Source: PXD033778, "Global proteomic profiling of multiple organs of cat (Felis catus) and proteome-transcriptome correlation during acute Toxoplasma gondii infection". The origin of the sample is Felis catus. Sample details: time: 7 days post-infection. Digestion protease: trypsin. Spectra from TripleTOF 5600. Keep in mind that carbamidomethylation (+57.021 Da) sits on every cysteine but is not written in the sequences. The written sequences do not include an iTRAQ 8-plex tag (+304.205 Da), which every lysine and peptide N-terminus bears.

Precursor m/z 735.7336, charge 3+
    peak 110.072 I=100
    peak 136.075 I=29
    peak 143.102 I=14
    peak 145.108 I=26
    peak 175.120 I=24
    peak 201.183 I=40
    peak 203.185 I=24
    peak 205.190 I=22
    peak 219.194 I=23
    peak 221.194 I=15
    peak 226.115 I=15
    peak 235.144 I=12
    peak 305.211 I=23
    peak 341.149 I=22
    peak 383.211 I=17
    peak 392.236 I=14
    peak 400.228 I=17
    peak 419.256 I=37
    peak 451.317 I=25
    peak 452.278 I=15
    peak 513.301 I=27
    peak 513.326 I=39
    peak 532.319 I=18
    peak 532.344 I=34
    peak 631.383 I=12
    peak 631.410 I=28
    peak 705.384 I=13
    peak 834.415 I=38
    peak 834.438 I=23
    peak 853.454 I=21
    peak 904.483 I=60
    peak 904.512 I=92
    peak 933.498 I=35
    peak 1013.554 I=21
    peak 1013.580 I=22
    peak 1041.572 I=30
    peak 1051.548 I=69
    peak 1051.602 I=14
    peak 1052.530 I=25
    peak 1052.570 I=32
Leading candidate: NLVTGDHIPTPQDLPQR 99%
Monoisotopic mass: 2204.1856 Da | Precursor mass error: -3.0 ppm | Intensity explained: 42% | Cleavages seen: 9 of 16 | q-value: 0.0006 | From protein: Golgi phosphoprotein 3 (GOLPH3L, A0ABI7ZUS8) | Position in protein: 340-356 | Measured neutral mass: 2204.179 Da | Stretches of unproven order: T4-D6, P9-T10, P11-L14, P15-Q16
Peaks accounted for: 110.072 (imm(H)), 175.120 (y1), 341.149 (internal PQD), 383.211 (y3-NH3), 400.228 (y3), 419.256 (b1), 532.344 (b2), 631.410 (b3), 853.454 (y7), 904.512 (b6), 1041.572 (b7), 1051.548 (y9)